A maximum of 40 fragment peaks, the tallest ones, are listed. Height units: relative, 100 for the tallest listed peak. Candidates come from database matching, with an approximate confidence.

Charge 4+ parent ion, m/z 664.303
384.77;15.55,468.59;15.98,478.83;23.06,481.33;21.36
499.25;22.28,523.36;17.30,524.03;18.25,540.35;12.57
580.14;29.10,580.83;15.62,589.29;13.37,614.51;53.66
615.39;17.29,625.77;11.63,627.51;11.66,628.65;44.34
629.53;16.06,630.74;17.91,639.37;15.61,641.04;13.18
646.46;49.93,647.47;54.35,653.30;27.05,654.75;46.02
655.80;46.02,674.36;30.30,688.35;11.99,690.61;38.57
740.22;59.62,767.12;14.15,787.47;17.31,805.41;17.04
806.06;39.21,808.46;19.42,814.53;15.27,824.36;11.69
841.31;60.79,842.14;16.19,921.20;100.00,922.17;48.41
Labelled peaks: 641.04 (y11++); 740.22 (y13++); 805.41 (y14++); 841.31 (y15++); 921.20 (y16++); 614.51 (y16+++); 814.53 (b7); 523.36 (b9++); 690.61 (y12++ or y5)
Proposed sequence: KENVETIC[+57.0215]AMVVEESGMGNYEHK (confidence 90%)
Calculated mass: 2653.1822 Da | Matched intensity: 33% | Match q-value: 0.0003 | Neutral mass: 2653.183 Da | Stretches of unproven order: K1-I7, E13-K23

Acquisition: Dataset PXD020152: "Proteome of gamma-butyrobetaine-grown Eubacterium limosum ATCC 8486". Species: Eubacterium limosum. Proteome of Eubacterium limosum grown on gamma-butyrobetaine to identify enzymes for its demethylation. Four biological replicate cultures were analyzed; comparison to lactate-grown cells comes from earlier datasets. Conditions of this sample: strain: ATCC 8486; genome: CP019962.1; material: cells; treatment: gamma-butyrobetaine as growth substrate; dose: 50 mM; medium: defined anaerobic low salt medium. The peptides result from digestion with trypsin. Data acquired on Orbitrap Fusion. Fragment m/z values are accurate only to about 0.5.